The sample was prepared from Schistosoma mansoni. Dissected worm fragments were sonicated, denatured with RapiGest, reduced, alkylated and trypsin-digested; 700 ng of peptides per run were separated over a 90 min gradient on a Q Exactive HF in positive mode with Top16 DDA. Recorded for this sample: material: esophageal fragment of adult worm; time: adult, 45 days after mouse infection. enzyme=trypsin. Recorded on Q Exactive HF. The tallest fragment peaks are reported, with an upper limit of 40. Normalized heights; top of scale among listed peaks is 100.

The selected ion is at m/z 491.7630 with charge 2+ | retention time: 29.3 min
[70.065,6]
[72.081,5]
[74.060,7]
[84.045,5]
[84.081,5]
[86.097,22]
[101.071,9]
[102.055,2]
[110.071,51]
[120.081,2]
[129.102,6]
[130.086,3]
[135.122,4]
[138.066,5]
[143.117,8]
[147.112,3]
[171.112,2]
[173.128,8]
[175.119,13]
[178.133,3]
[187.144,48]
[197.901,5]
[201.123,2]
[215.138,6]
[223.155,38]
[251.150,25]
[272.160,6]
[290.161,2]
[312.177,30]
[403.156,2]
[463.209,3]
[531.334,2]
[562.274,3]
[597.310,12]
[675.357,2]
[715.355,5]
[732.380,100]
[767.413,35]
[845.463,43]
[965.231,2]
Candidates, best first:
1) HLGLVC[Carbamidomethyl]QR (confidence 99%)
Modified residues: carbamidomethylation on C6 | Chemical formula: C41H71N15O11S | Monoisotopic mass: 981.5178 Da | Matched intensity: 62% | Bond coverage: 6 of 7 | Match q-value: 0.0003 | From protein: Putative vacuolar protein sorting 26, vps26 (A0A3Q0KV65) | Position in protein: 12-19 | Protein's organism: Schistosoma mansoni | Measured neutral mass: 981.511 Da
Ions assigned:
732.380,y6
110.071,immonium H
845.463,y7
223.155,a2
251.150,b2
86.097,immonium L/I
175.119,y1
101.071,immonium Q
143.117,internal LG-CO
84.045,immonium Q-NH3
715.355,y6-NH3
72.081,immonium V
562.274,y4
463.209,y3
675.357,y5
290.161,b3-H2O
171.112,internal LG